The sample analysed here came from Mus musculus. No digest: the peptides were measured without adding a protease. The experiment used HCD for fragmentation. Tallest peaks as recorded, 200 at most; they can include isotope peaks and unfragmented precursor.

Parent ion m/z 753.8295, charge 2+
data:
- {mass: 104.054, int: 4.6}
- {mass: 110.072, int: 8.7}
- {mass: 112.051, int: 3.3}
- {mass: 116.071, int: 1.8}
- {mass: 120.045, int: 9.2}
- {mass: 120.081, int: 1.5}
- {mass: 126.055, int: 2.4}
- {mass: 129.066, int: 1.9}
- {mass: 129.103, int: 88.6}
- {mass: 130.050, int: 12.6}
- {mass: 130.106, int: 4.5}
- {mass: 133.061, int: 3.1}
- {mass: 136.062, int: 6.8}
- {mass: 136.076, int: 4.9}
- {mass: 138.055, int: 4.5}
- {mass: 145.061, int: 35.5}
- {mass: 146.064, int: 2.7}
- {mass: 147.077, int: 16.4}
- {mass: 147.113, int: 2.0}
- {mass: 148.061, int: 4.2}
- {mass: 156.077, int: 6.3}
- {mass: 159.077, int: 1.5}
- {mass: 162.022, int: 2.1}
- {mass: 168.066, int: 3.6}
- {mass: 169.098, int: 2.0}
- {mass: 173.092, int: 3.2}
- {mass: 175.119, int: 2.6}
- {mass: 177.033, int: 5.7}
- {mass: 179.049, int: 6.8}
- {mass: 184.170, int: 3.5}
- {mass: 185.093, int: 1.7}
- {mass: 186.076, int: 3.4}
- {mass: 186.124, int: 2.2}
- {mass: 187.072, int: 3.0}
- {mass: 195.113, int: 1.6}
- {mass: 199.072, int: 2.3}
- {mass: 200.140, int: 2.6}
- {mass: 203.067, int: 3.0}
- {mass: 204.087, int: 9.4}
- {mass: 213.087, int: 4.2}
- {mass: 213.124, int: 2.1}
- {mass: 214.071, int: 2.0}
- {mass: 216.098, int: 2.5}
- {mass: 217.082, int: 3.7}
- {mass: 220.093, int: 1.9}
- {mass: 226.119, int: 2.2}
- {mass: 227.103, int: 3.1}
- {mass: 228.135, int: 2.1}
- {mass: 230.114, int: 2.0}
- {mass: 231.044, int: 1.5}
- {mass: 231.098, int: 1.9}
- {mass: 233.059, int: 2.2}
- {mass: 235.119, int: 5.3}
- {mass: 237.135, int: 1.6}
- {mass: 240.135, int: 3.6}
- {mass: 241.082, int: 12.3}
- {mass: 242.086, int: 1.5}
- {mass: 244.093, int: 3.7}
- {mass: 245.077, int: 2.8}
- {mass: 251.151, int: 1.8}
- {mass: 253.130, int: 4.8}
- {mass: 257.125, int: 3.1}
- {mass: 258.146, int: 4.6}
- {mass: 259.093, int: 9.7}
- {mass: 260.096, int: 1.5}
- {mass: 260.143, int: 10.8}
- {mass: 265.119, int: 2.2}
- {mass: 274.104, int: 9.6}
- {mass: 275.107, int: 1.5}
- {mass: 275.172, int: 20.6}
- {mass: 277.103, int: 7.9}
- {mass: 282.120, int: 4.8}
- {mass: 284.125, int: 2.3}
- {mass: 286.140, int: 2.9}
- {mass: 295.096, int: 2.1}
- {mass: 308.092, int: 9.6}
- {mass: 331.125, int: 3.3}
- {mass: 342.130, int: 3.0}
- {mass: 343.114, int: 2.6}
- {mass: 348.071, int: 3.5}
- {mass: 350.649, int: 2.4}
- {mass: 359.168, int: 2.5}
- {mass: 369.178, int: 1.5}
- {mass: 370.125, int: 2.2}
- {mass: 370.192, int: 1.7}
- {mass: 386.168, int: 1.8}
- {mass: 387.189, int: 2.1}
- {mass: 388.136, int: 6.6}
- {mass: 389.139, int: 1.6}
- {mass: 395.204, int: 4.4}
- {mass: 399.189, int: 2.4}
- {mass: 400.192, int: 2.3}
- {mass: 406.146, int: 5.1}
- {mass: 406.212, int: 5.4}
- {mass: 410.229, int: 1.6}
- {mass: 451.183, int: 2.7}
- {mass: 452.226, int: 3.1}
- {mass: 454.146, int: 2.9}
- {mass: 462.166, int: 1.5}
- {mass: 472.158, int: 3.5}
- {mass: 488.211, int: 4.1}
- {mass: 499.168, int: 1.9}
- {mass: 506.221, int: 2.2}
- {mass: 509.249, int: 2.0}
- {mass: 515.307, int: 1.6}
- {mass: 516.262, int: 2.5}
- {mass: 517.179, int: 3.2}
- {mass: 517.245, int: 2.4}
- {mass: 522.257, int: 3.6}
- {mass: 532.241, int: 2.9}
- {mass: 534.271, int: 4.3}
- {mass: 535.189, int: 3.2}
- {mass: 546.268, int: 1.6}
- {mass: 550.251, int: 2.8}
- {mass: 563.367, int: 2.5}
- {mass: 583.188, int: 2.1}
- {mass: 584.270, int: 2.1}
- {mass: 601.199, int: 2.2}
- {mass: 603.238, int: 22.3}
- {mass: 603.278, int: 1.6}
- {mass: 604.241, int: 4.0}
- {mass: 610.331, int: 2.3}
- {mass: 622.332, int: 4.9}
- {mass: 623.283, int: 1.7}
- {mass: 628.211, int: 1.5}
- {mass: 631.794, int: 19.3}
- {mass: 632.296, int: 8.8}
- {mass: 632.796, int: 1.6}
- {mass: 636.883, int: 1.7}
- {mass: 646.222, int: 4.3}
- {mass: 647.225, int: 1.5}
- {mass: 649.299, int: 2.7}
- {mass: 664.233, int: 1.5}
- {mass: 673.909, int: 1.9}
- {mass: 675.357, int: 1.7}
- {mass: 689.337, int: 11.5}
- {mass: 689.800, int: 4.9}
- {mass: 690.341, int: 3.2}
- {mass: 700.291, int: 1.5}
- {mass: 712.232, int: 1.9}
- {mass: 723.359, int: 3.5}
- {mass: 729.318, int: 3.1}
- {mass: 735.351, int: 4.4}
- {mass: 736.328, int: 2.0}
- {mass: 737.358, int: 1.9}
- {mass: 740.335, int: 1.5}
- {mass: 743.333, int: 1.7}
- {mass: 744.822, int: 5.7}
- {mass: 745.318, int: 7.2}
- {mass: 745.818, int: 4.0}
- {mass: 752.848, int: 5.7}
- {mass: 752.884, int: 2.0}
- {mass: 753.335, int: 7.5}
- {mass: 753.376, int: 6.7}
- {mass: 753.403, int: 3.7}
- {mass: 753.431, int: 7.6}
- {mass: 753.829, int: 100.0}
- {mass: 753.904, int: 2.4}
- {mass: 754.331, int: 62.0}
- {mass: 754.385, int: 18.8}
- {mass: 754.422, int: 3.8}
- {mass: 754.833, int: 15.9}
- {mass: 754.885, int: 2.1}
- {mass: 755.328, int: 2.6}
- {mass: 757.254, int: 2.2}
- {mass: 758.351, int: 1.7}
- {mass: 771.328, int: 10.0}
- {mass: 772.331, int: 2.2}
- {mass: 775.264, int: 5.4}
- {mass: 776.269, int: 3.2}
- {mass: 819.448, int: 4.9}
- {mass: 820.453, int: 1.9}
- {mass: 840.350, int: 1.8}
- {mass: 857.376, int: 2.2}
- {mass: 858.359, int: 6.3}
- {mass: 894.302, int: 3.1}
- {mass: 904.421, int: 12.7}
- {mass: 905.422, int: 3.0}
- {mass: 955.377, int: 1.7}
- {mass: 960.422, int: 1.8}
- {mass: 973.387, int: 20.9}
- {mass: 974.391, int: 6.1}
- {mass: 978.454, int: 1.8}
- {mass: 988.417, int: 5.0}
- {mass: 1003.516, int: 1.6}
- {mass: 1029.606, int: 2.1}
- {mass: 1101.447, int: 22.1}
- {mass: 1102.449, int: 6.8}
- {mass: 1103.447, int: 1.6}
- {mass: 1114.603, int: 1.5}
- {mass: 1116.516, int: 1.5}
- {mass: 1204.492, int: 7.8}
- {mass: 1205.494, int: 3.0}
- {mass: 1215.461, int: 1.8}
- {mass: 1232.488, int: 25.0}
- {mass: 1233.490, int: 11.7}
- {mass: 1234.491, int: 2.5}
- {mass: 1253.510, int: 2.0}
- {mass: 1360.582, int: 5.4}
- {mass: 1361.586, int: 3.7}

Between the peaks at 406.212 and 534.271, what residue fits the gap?
The match is glutamine (Q): gap 128.059, residue mass 128.059.

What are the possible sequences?
  [Acetyl]-SDSRDPASDQMKQ [99%]

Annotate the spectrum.
147.077 y1
275.172 y2
406.212 y3
534.271 y4
649.299 y5
736.328 y6
904.421 y8
631.794 y11^2
130.050 b1
245.077 b2
488.211 b4
603.238 b5
700.291 b6
350.649 b6^2
771.328 b7
386.168 b7^2
858.359 b8
973.387 b9
1101.447 b10
1232.488 b11
1360.582 b12
129.066 y1-H2O
258.146 y2-NH3
516.262 y4-H2O
517.245 y4-NH3
623.283 y11-NH3^2
840.350 b8-H2O
955.377 b9-H2O
1215.461 b11-NH3
217.082 a2
743.333 a7
1204.492 a11
744.822 precursor-H2O^2
745.318 precursor-NH3^2
753.829 precursor^2
274.104 int(ASD)
284.125 int(DPA)
331.125 int(SDQ)
359.168 int(DSR)
462.166 int(SDQM)
104.054 M immonium
275.107 int(ASD) iso1
604.241 b5 iso1
632.296 y11^2 iso1
632.796 y11^2 iso2
745.818 precursor-NH3^2 iso1
754.331 precursor^2 iso1
754.833 precursor^2 iso2
755.328 precursor^2 iso3
772.331 b7 iso1
905.422 y8 iso1
974.391 b9 iso1
1102.449 b10 iso1
1103.447 b10 iso2
1205.494 a11 iso1
1233.490 b11 iso1
1234.491 b11 iso2
1361.586 b12 iso1

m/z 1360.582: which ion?
For m/z 1360.582, the assignment is b12: the first 12 residues (SDSRDPASDQMK), charge 1+.

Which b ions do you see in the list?
b1, b2, b4, b5, b6, b7, b8, b9, b10, b11 and b12.

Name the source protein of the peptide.
Catalase (Cat, P24270), residues 2 to 14.

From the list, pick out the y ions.
y1, y2, y3, y4, y5, y6, y8 and y11.